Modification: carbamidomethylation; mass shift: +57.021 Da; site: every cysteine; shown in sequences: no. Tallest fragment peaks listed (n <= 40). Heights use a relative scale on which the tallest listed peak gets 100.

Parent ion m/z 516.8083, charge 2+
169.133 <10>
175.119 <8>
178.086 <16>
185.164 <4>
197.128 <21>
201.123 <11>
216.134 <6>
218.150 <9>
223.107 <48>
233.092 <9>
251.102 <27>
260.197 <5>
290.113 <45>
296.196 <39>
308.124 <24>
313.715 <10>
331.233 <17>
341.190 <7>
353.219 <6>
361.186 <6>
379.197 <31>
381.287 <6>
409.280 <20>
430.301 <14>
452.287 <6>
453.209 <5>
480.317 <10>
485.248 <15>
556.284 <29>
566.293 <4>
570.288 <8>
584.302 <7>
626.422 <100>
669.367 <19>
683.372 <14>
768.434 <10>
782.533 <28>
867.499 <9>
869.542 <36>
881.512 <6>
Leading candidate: YSGVPVVIAK
Chance of being right: 0.99
Modifications: none | Elemental formula: C49H81N11O13 | Theoretical neutral mass: 1031.6015 Da | Bond coverage: 7 of 9 | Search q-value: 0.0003 | Residues whose order the peaks leave open: P5-V6, A9-K10
Fragment annotation: internal-VP-CO at 169.133; internal-VP at 197.128; y2-NH3 at 201.123; y2 at 218.150; a2 at 223.107; b2-H2O at 233.092; b2 at 251.102; b3-H2O at 290.113; internal-VPV at 296.196; b3 at 308.124; y6++ at 313.715; y3 at 331.233; internal-GVPV at 353.219; internal-PVVI at 409.280; y4 at 430.301; internal-PVVIA at 480.317; y6 at 626.422; y9 at 869.542

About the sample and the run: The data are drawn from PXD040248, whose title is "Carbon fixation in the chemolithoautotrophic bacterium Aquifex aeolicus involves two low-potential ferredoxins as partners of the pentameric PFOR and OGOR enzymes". The sample originates from Aquifex aeolicus. Sample details: strain: VF5; material: cells; medium: SME mineral medium with thiosulfate under H2/CO2; time: late exponential phase; extract: total protein extract (5% SDS), S-Trap digestion. Enzyme used for proteolysis: trypsin. Tandem mass spectra were obtained on Q Exactive by means of HCD fragmentation.